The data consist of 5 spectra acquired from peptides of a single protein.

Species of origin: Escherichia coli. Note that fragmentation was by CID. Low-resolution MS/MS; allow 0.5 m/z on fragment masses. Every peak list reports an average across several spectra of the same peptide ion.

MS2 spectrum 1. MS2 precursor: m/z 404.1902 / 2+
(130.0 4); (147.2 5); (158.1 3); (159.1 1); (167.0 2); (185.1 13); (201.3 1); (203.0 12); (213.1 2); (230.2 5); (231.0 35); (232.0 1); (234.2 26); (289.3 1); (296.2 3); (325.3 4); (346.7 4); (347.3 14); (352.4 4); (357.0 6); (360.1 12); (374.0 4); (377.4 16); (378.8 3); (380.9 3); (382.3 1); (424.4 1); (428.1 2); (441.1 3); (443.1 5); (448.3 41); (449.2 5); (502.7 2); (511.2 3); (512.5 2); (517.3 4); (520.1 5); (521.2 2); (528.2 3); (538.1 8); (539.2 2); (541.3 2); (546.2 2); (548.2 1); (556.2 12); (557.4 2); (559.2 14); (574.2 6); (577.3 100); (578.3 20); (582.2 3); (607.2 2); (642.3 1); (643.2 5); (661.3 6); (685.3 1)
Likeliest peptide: DDETLSK
Conf.: high
Other candidates: nothing close
Peak identities:
* 147.2 = y1
* 234.2 = y2
* 347.3 = y3
* 448.3 = y4
* 577.3 = y5
* 346.7 = y6^2+
* 231.0 = b2
* 360.1 = b3
* 574.2 = b5
* 661.3 = b6
* 443.1 = b4-H2O
* 556.2 = b5-H2O
* 643.2 = b6-H2O
* 203.0 = a2
* 449.2 = y4 13C
* 578.3 = y5 13C

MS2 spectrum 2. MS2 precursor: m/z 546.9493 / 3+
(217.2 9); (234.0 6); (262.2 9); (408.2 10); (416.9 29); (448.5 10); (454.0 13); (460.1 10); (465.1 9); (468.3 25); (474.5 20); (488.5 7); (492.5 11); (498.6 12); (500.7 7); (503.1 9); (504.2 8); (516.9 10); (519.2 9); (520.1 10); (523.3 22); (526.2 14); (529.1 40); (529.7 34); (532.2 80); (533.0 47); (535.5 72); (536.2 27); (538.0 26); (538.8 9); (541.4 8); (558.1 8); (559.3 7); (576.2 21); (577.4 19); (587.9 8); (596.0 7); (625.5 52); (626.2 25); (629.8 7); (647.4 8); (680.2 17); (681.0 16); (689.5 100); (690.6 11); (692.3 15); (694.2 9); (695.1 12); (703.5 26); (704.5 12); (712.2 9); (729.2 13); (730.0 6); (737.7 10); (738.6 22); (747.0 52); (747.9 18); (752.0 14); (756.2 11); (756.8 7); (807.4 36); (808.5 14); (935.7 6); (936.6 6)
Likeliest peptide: FNKGEKKDDETLSK
Conf.: high
Other candidates: nothing close
Peak identities:
* 692.3 = y6
* 807.4 = y7
* 935.7 = y8
* 468.3 = y8^2+
* 625.5 = y11^2+
* 689.5 = y12^2+
* 262.2 = b2
* 576.2 = b5
* 416.9 = b7^2+
* 474.5 = b8^2+
* 703.5 = b12^2+
* 532.2 = y9^2+ or b9^2+
* 808.5 = y7 13C

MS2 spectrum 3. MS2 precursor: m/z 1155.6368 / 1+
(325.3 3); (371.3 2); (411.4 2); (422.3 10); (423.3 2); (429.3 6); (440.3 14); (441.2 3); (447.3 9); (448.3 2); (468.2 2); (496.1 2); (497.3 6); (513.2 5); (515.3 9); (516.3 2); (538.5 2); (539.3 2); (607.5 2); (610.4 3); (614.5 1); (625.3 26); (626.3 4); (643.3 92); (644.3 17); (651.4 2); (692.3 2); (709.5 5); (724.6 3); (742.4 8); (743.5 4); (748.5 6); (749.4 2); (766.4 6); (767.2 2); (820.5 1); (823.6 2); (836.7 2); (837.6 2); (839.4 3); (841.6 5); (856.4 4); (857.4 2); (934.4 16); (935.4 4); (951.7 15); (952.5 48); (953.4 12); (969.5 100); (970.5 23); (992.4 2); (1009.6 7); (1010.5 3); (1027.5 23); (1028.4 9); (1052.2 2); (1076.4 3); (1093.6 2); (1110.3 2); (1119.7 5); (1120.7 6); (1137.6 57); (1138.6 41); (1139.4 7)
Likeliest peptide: ADLNVPVKDGK
Conf.: high
Other candidates: nothing close
Peak identities:
* 447.3 = y4
* 643.3 = y6
* 969.5 = y9
* 952.5 = b9
* 625.3 = y6-H2O
* 951.7 = y9-H2O
* 934.4 = b9-H2O
* 1137.6 = prec-H2O
* 448.3 = y4 13C
* 626.3 = y6-H2O 13C
* 644.3 = y6 13C
* 935.4 = b9-H2O 13C
* 953.4 = b9 13C
* 970.5 = y9 13C

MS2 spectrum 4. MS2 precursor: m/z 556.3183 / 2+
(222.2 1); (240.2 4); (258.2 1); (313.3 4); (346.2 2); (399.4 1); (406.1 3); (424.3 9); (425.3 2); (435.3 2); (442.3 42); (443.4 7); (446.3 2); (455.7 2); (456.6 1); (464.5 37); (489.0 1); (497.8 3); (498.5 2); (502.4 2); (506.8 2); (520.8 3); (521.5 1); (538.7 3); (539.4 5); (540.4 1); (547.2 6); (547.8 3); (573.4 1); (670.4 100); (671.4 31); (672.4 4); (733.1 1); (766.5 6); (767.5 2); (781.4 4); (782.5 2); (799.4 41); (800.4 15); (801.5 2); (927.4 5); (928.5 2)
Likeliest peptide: ALKEPARPMV
Conf.: high
Other candidates: nothing close
Peak identities:
* 346.2 = y3
* 670.4 = y6
* 799.4 = y7
* 927.4 = y8
* 464.5 = y8^2+
* 520.8 = y9^2+
* 313.3 = b3
* 442.3 = b4
* 539.4 = b5
* 766.5 = b7
* 497.8 = b9^2+
* 781.4 = y7-H2O
* 424.3 = b4-H2O
* 443.4 = b4 13C
* 540.4 = b5 13C
* 671.4 = y6 13C
* 767.5 = b7 13C
* 800.4 = y7 13C
* 928.5 = y8 13C

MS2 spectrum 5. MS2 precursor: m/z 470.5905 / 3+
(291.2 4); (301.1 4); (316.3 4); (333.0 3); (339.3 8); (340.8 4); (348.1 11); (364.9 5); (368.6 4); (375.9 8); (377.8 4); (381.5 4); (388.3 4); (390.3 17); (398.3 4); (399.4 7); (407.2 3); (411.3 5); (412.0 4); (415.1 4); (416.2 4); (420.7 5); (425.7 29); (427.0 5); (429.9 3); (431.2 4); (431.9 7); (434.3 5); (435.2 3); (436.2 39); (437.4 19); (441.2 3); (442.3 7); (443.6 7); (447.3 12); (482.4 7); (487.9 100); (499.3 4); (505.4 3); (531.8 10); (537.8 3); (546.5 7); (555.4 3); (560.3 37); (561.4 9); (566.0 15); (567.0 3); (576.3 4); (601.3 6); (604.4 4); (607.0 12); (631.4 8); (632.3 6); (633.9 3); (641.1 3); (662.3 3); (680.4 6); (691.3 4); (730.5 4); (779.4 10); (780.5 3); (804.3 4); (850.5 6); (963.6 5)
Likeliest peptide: E[-18.0106]PARPM[+15.9949]VAIVGGSK
Conf.: high
Other candidates: nothing close
Peak identities:
* 291.2 = y3
* 348.1 = y4
* 447.3 = y5
* 560.3 = y6
* 631.4 = y7
* 730.5 = y8
* 487.9 = y10^2+
* 566.0 = y11^2+
* 436.2 = b4
* 680.4 = b6
* 779.4 = b7
* 390.3 = b7^2+
* 850.5 = b8
* 425.7 = b8^2+
* 963.6 = b9
* 531.8 = b10^2+
* 561.4 = y6 13C
* 780.5 = b7 13C

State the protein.
Phosphoglycerate kinase (pgk, P0A799).

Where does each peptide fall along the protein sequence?
ADLNVPVKDGK (20-30), FNKGEKKDDETLSK (114-127), DDETLSK (121-127), ALKEPARPMV (177-186), EPARPMVAIVGGSK (180-193).

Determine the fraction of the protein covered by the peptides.
They cover 11% of the protein, 42 of its 387 residues.